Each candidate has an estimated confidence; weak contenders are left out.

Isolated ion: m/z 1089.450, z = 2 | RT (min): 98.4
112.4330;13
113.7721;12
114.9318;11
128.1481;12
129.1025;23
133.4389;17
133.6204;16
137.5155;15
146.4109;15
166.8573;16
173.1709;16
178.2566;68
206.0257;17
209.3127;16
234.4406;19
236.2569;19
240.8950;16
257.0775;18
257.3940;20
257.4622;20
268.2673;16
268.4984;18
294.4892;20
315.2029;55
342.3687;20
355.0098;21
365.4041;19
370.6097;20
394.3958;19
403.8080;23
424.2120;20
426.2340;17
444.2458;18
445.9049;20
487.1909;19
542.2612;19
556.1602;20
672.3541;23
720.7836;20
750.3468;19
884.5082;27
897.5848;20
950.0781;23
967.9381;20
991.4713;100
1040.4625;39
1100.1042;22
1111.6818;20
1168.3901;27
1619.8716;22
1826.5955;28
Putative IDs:
* GS[Phospho]AEGSS[Phospho]DEEGKLVIDEPAK (prob. 25%)
* GSAEGS[Phospho]S[Phospho]DEEGKLVIDEPAK (prob. 20%)
* GS[Phospho]AEGS[Phospho]SDEEGKLVIDEPAK (prob. 15%)
Positional isomers that this scan does not fully resolve.
Precursor neutral mass: 2176.885 Da
Peak assignments, taking the likeliest candidate:
129.10  y(1)-H2O
315.20  y(3)
426.23  y(4)-H2O
444.25  y(4)
672.35  y(6)
884.51  y(8)
1040.46  parent-H3PO4(2+)

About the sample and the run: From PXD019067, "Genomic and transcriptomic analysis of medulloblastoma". In terms of species, the sample is from Mus musculus. Recorded for this sample: material: cerebellar neural progenitor cells (primary culture); extract: phosphopeptides. The sample was digested using trypsin. The instrument was LTQ Orbitrap Elite.